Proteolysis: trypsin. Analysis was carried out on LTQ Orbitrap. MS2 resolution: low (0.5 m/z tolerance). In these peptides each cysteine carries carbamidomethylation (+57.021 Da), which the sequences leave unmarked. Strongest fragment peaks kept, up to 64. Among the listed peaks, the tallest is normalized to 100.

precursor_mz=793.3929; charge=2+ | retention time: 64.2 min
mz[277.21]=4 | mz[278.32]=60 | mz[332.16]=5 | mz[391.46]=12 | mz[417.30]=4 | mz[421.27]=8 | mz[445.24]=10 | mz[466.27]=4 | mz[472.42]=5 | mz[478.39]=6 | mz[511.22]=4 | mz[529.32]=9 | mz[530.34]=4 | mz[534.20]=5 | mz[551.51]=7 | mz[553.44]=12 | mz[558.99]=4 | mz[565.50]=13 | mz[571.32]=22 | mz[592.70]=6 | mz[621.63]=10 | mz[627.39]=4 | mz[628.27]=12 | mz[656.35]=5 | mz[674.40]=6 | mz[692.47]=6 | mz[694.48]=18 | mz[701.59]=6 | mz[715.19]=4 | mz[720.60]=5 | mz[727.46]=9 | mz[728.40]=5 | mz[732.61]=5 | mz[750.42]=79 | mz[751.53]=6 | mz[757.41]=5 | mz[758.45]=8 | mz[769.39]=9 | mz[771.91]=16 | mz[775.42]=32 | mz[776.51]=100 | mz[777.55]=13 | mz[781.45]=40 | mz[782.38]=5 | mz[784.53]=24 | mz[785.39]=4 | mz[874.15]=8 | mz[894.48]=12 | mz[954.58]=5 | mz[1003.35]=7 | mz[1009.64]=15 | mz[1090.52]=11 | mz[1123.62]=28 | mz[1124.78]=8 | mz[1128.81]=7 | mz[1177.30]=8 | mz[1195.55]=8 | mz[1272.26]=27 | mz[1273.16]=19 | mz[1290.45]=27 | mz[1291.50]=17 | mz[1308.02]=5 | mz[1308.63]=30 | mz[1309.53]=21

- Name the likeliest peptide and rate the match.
  EFSVNDLSESSIPR[+6.0201]
Estimated confidence: almost certain, 99%

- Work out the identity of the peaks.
  - b2, 277.21
- y2, 278.32
- y3 or y7++, 391.46
- b4-H2O, 445.24
- y4, 478.39
- y10-H2O++, 553.44
- y5, 565.50
- b6-H2O, 674.40
- b6, 692.47
- y6, 694.48
- y7, 781.45
- y7 isotope, 782.38
- precursor-H2O++, 784.53
- y8, 894.48
- b9-H2O, 1003.35
- y9, 1009.64
- b10-H2O, 1090.52
- y10, 1123.62
- y10 isotope, 1124.78
- b11, 1195.55
- b12, 1308.63
- b12 isotope, 1309.53